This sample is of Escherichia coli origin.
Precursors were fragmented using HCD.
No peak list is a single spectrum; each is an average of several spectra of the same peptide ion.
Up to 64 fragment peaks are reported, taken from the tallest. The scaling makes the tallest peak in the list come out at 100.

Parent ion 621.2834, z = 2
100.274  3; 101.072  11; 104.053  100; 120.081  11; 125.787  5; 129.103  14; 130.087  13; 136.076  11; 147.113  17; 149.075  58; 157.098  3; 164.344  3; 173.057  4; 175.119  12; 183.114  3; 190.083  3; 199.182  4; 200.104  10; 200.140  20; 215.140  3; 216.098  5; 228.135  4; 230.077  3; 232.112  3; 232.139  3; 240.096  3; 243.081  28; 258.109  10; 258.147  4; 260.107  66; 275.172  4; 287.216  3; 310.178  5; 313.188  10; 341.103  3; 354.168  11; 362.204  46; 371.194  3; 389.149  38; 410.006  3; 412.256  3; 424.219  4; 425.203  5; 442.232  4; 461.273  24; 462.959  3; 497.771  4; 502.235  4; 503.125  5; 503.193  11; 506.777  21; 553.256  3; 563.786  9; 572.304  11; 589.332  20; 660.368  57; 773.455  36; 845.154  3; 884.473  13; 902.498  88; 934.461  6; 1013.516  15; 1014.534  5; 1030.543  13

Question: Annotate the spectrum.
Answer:
147.113: y1
275.172: y2
362.204: y3
461.273: y4
589.332: y5
660.368: y6
773.455: y7
260.107: b2
129.103: y1-H2O
130.087: y1-NH3
258.147: y2-NH3
243.081: b2-NH3
232.112: a2
200.104: int. AQ
200.140: int. QV-CO
216.098: int. SQ
228.135: int. QV
313.188: int. LAQ
412.256: int. LAQV
101.072: imm. Q
104.053: imm. M

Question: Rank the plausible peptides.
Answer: MQE[+79.9663]LAQVSQK [confident, 99%]

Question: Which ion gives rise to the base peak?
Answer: The ion imm. M accounts for m/z 104.053: the immonium ion of methionine.

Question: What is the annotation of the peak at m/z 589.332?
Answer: What appears at m/z 589.332 is y5, namely the last 5 residues (QVSQK), charge 1+.

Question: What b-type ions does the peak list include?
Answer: b2.